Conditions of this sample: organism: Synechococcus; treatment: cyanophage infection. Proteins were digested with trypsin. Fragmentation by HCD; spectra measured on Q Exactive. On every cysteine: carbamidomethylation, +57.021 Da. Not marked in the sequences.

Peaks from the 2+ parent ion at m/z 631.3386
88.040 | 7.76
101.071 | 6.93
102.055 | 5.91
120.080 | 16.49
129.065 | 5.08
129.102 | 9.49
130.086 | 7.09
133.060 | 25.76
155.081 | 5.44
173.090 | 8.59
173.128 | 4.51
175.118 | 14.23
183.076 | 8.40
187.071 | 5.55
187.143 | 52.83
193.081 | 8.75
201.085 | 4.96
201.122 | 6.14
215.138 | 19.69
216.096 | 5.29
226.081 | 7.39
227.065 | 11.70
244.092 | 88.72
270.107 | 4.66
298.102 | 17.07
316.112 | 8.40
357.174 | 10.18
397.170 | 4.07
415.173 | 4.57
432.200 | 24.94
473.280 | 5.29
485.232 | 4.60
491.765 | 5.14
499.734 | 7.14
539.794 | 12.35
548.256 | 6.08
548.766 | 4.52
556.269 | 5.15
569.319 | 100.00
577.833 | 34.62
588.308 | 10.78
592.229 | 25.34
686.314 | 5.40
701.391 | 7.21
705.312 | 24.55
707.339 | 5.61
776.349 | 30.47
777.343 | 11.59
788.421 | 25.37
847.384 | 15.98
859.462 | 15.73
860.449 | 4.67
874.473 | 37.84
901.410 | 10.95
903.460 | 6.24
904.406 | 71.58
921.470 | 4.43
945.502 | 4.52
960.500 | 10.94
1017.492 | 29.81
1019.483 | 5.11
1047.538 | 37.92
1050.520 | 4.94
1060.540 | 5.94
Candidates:
1. TLSTASIDQVAR: 0.99
Molecular formula: C52H92N16O20 | Theoretical neutral mass: 1260.6674 Da | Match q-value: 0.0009 | Measured neutral mass: 1260.663 Da | Residues the ladder does not order: T1-L2, Q9-A11
Identified fragments:
187.143: a2
1047.538: y10
788.421: y7
215.138: b2
859.462: y8
175.118: y1
960.500: y9
588.308: y5
88.040: Imm-D
701.391: y6
101.071: Imm-Q
473.280: y4